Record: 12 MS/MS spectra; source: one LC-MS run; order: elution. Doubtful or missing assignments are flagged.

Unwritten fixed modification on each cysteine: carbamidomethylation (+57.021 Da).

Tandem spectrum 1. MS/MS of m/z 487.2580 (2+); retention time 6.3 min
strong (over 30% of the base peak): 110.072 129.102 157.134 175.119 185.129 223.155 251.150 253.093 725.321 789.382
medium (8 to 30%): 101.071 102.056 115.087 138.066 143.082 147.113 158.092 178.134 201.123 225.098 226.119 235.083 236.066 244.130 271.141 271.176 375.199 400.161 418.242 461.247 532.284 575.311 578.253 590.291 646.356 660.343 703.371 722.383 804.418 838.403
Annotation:
175.12  y1 +R
418.24  y4 +GSV
532.28  y5 +N
660.34  y6 +Q
789.38  y7 +E
185.13  b2 +AL
158.09  y1-NH3
157.13  a2
226.12  int. GSV-H2O
244.13  int. GSV
101.07  imm. Q
102.06  imm. E
Best candidate: ALEQNGSVR (probable)
Elemental formula: C39H68N14O15
Calculated monoisotopic mass: 972.4989 Da
Precursor error: +2.7 ppm
Matched intensity: 34%
Precursor neutral mass: 972.501 Da
Probably co-isolated: DHFTVNNK/2 at m/z 487.74, with y1 147.11, b2 253.09, y3 375.20, b3 400.16, y5 575.31, y6 722.38

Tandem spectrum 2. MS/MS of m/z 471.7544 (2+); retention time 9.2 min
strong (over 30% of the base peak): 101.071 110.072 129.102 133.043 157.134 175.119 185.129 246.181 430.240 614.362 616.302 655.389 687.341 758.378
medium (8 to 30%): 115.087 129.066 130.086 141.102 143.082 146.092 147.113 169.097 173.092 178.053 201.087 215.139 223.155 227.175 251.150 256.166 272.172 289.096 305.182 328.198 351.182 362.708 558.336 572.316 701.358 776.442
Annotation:
175.12  y1 +R
614.36  y6
201.09  b2 +AE
362.71  y7-H2O²⁺
173.09  a2
101.07  imm. Q
Best candidate: AEQPSALAR (uncertain); AAVEGPGSVR (outside chance)
Precursor neutral mass: 941.494 Da

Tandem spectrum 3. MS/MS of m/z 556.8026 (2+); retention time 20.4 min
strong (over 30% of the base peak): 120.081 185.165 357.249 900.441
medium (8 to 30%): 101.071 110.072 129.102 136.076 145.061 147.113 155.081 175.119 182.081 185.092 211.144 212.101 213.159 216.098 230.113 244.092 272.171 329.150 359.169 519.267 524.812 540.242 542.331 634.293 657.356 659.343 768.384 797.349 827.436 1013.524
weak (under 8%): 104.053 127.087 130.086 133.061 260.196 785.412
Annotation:
147.11  y1 +K
657.36  y5
785.41  y6 +Q
900.44  y7 +D
1013.52  y8 +L
213.16  b2 +VL
129.10  y1-H2O
130.09  y1-NH3
768.38  y6-NH3
185.17  a2
101.07  imm. Q
104.05  imm. M
110.07  imm. H
Best candidate: VLDQMHKNK (favoured)
Precursor neutral mass: 1111.591 Da

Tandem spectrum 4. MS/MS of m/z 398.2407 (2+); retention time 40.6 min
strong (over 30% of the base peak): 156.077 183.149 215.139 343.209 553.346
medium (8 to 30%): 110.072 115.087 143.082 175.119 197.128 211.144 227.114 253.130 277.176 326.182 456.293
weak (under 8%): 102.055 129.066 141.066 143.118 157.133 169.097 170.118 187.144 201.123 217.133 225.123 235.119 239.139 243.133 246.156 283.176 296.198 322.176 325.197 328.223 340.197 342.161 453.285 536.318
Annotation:
175.12  y1 +R
246.16  y2 +A
343.21  y3 +P
456.29  y4 +L
553.35  y5 +P
277.18  y5²⁺
243.13  b2 +EL
325.20  y3-H2O
326.18  y3-NH3
536.32  y5-NH3
225.12  b2-H2O
322.18  b3-H2O
102.06  a1
215.14  a2
169.10  int. PA
183.15  int. LP-CO
211.14  int. LP
Best candidate: ELPLPAR (probable)
Elemental formula: C36H62N10O10
Calculated monoisotopic mass: 794.4650 Da
Precursor error: +2.3 ppm
Matched intensity: 71%
Precursor neutral mass: 794.467 Da

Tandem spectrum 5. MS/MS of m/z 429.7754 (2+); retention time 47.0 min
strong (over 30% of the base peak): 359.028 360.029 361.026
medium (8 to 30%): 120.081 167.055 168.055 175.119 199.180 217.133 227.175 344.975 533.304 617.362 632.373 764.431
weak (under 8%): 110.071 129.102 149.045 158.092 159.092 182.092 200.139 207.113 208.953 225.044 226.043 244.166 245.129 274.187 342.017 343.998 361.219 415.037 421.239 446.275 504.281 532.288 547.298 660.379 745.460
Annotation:
175.12  y1 +R
446.28  y4 +GTL
533.30  y5 +S
632.37  y6 +V
745.46  y7 +L
227.18  b2 +LL
158.09  y1-NH3
199.18  a2
Best candidate: LLVSGTLR (probable)
Elemental formula: C38H71N11O11
Calculated monoisotopic mass: 857.5335 Da
Precursor error: +3.3 ppm
Matched intensity: 24%
Precursor neutral mass: 857.536 Da

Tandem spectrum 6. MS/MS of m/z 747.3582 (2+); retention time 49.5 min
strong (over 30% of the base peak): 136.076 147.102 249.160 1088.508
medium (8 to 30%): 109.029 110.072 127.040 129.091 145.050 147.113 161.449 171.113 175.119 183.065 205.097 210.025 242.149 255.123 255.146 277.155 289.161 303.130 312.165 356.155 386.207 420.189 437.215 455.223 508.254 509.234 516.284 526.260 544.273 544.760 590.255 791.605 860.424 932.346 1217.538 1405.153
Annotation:
175.12  y1 +R
289.16  y3 +GG
516.28  y5 +QV
860.42  y8 +SQE
1088.51  y10 +PM
544.76  y10²⁺
1217.54  y11 +E
277.16  b2 +YL
249.16  a2
136.08  imm. Y
Best candidate: YLEPMSQEQVGGR (probable)
Elemental formula: C63H100N18O22S
Calculated monoisotopic mass: 1492.6980 Da
Precursor error: +2.6 ppm
Matched intensity: 33%
Precursor neutral mass: 1492.702 Da

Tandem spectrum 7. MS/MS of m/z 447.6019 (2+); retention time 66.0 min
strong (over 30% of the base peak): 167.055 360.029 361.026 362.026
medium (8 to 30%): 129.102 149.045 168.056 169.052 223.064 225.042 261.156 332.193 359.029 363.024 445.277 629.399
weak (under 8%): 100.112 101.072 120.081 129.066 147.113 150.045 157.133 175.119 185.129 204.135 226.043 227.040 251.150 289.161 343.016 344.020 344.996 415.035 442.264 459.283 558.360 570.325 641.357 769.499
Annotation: no assignments
Best candidate: not identified
Precursor neutral mass: 893.189 Da

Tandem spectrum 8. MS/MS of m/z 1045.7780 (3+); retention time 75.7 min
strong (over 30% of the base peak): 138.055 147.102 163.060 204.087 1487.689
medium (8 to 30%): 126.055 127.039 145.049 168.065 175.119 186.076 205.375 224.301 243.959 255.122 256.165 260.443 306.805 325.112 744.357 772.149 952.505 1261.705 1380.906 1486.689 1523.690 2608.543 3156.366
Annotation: no assignments
Best candidate: unassigned
Precursor neutral mass: 3134.312 Da

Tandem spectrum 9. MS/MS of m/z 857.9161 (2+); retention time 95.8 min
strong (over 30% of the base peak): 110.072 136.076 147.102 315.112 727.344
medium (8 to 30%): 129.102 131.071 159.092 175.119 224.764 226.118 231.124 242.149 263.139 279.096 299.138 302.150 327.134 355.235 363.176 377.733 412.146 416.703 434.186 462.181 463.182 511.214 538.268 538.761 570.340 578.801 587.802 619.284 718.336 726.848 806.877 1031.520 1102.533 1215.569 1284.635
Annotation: no assignments
Best candidate: unidentified
Precursor neutral mass: 1713.818 Da

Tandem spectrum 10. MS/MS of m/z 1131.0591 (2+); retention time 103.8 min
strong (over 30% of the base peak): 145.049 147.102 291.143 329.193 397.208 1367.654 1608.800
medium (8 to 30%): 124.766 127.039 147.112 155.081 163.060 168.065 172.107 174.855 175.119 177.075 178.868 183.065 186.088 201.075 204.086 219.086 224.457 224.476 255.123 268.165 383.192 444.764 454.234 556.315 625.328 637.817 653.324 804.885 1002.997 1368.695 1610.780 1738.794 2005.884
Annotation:
175.12  y1 +R
329.19  y3 +PG
556.32  y6 +AGV
1608.80  y18
804.89  y18²⁺
1003.00  y22²⁺
186.09  b3 +GGA
653.32  b8
625.33  a8
268.17  int. PGL
397.21  int. PGLE
Best candidate: GGAAPGLEPGSPAGSGQWGAAGVPGR (probable)
Elemental formula: C97H149N31O32
Calculated monoisotopic mass: 2260.0985 Da
Precursor error: +2.3 ppm
Matched intensity: 40%
Precursor neutral mass: 2260.104 Da

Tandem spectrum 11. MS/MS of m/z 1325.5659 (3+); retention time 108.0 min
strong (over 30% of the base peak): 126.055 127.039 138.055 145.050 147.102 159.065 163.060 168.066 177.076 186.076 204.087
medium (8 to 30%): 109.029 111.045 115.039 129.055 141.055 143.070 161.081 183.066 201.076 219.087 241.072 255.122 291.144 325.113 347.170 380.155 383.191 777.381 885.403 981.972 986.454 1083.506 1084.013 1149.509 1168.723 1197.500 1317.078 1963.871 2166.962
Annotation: no assignments
Best candidate: unassigned
Precursor neutral mass: 3973.676 Da

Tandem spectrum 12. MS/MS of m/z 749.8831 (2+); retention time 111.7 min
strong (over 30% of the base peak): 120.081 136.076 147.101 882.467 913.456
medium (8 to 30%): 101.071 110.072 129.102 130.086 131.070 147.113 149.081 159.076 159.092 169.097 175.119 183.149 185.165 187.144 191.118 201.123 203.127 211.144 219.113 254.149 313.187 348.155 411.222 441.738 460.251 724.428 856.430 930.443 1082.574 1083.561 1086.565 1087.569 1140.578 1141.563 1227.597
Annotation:
175.12  y1 +R
856.43  y8
913.46  y9 +G
1083.56  y11 +GL
1140.58  y12 +G
159.08  b2 +AS
254.15  b3-H2O
120.08  imm. F
Best candidate: ASLSGGLGSAAFTFGR (probable)
Elemental formula: C66H103N19O21
Calculated monoisotopic mass: 1497.7576 Da
Precursor error: -4.0 ppm
Matched intensity: 22%
Precursor neutral mass: 1497.752 Da

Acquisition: Species: Chlamydomonas reinhardtii. Sample details: strain: 21gr (CC-1690, mt+); genotype: wild type; material: cilia. Protein cleavage by trypsin. Instrument: Q Exactive HF (fragmentation by HCD).